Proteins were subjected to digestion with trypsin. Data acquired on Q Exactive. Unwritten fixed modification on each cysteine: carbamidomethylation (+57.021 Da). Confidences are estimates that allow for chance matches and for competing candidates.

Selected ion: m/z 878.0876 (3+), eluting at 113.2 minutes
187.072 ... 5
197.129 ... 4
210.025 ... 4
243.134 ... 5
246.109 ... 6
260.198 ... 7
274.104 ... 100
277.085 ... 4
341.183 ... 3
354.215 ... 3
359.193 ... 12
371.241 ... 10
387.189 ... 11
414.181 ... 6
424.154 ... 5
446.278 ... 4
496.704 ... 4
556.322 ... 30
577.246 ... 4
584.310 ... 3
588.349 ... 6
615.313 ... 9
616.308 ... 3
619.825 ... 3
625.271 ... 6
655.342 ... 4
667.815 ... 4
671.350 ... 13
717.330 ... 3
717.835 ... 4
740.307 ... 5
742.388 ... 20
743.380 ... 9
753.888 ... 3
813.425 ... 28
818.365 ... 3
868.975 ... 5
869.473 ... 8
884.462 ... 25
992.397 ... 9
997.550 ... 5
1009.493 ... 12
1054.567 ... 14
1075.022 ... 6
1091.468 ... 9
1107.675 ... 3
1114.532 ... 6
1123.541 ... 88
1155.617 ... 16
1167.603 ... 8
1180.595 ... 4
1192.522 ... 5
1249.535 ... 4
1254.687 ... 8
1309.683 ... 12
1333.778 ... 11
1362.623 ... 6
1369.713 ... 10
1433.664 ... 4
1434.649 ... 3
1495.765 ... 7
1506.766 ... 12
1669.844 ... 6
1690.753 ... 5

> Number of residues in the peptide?
The peptide is 25 residues long.

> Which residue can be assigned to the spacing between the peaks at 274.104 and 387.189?
A residue mass of 113.084, that of leucine or isoleucine (L/I), matches the observed gap of 113.085.

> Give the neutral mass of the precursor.
2631.241 Da [(m/z − 1.00728) × 3].

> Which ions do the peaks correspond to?
371.24 -> y3, 556.32 -> y5, 671.35 -> y6, 742.39 -> y7, 813.43 -> y8, 884.46 -> y9, 997.55 -> y10, 1054.57 -> y11, 1155.62 -> y12, 1254.69 -> y13, 1369.71 -> y14, 1506.77 -> y15, 753.89 -> y15++, 1669.84 -> y16, 1009.49 -> y19++, 1075.02 -> y20++, 1123.54 -> y21++, 274.10 -> b3, 387.19 -> b4, 818.37 -> b15++, 354.22 -> y3-NH3, 1114.53 -> y21-H2O++, 246.11 -> a3, 359.19 -> a4, 187.07 -> int. GE, 197.13 -> int. PV, 243.13 -> int. EI, 414.18 -> int. PMGQ, 577.25 -> int. PMGQY, 740.31 -> int. PMGQYY

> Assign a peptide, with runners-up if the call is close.
1) SGEIPMGQYYHDVTGLAAADGQPVR [firm]

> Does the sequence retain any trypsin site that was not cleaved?
Zero missed sites.

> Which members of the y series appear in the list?
y3, y5, y6, y7, y8, y9, y10, y11, y12, y13, y14, y15, y16, y19, y20 and y21.